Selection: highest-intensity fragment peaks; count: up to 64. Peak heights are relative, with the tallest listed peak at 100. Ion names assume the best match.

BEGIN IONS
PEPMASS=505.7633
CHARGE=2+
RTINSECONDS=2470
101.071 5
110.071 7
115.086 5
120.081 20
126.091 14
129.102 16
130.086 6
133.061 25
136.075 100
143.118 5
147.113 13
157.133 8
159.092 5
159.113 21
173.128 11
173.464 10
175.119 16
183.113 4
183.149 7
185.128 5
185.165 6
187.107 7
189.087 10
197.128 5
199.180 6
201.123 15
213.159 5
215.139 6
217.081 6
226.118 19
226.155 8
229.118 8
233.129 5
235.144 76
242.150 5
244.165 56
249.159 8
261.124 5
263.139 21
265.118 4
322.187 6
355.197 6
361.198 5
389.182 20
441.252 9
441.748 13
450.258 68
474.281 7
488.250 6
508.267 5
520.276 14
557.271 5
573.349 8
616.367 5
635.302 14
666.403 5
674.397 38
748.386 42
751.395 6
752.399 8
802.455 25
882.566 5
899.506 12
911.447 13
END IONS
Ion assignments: 147.113 is y1; 244.165 is y2; 520.276 is y4; 635.302 is y5; 748.386 is y6; 911.447 is y7; 263.139 is b2; 129.102 is y1-H2O; 130.086 is y1-NH3; 226.155 is y2-H2O; 355.197 is y3-H2O; 235.144 is a2; 201.123 is int LD-CO; 229.118 is int LD; 120.081 is imm. F; 136.075 is imm. Y
Proposed sequence: VYLDFEPK
Estimated confidence: 99%
Competing matches: -
Molecular formula: C49H71N9O14; Calculated mass: 1009.5120 Da; Error: -0.0 ppm; Matched intensity: 46%; Bonds covered: 6 of 7; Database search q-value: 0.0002

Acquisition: The digestion used trypsin. Precursors were fragmented using HCD; instrument: Orbitrap Fusion.